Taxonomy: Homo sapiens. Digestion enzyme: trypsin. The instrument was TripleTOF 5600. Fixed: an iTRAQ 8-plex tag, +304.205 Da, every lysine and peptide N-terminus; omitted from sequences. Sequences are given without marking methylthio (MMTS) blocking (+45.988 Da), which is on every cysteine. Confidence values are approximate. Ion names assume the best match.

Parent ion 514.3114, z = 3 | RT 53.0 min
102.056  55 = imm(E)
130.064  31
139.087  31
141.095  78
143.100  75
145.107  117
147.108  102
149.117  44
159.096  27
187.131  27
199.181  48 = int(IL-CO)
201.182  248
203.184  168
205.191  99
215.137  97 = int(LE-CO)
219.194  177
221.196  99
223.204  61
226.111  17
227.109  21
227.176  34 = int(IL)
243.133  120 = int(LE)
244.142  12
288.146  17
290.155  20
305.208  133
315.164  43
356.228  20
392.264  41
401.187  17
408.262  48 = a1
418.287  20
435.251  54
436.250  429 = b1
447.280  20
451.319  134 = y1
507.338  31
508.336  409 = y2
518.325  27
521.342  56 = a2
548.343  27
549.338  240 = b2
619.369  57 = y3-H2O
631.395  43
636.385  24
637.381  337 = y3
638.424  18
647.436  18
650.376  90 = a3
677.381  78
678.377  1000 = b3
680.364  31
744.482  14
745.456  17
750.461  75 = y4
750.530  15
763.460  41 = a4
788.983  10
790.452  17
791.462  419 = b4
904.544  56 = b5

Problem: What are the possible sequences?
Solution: MLEILEGK [near certain]

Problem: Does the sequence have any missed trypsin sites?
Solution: Zero missed sites.

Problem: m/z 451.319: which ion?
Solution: That peak, m/z 451.319, is y1: the last residue (K), charge 1+.

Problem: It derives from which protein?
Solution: Eukaryotic translation initiation factor 4 gamma 2 (EIF4G2, P78344), residues 715 to 722.

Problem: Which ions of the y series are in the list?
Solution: y1, y2, y3 and y4.